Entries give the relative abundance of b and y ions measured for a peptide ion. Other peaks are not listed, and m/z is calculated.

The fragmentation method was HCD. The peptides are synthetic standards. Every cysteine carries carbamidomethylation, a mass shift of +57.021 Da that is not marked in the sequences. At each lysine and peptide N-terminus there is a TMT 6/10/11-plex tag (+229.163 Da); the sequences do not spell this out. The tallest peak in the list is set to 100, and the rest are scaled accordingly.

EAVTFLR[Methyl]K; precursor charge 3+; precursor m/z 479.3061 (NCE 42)
(273.70,2) "y2++", (330.24,2) "y3++"
(359.21,41) "b1", (376.28,100) "y1"
(403.78,4) "y4++", (430.25,69) "b2"
(503.83,4) "y6++", (529.32,50) "b3"
(530.82,4) "b7++", (539.35,22) "y7++"
(630.37,62) "b4", (777.43,21) "b5"
(806.54,2) "y4", (890.52,8) "b6"
(907.59,6) "y5", (1006.66,2) "y6"
(1077.70,2) "y7"

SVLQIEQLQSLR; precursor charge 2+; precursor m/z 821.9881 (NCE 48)
(175.12,51) "y1", (288.20,12) "y2"
(317.20,100) "b1", (375.24,10) "y3"
(416.27,70) "b2", (503.29,6) "y4"
(529.35,54) "b3", (616.38,4) "y5"
(657.41,65) "b4", (744.44,8) "y6"
(770.50,11) "b5", (873.48,3) "y7"
(899.54,8) "b6", (986.56,3) "y8"
(1027.60,3) "b7", (1114.62,1) "y9"
(1227.71,2) "y10"

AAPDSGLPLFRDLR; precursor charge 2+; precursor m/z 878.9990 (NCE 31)
(175.12,11) "y1", (288.20,100) "y2"
(301.21,14) "b1", (372.24,26) "b2"
(403.23,8) "y3", (559.33,1) "y4"
(584.32,51) "b4", (587.34,19) "y10++"
(671.36,2) "b5", (677.89,1) "b11++"
(693.38,5) "y12++", (706.40,1) "y5"
(728.38,3) "b6", (728.90,5) "y13++"
(735.40,10) "b12++", (791.94,6) "b13++"
(841.46,11) "b7", (916.54,5) "y7"
(1029.62,1) "y8", (1051.60,2) "b9"
(1086.64,2) "y9", (1173.67,38) "y10"
(1198.67,2) "b10", (1354.77,4) "b11"
(1385.75,9) "y12", (1456.79,3) "y13"
(1469.80,61) "b12", (1582.88,6) "b13"

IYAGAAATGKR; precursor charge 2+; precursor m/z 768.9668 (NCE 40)
(175.12,6) "y1", (343.25,100) "b1"
(416.76,2) "y6++", (452.28,2) "y7++"
(506.32,24) "b2", (516.31,3) "y9++"
(597.84,7) "y10++", (634.38,21) "b4"
(705.41,16) "b5", (761.48,11) "y5"
(776.45,12) "b6", (832.52,13) "y6"
(903.56,14) "y7", (960.58,7) "y8"
(1031.62,37) "y9", (1194.68,64) "y10"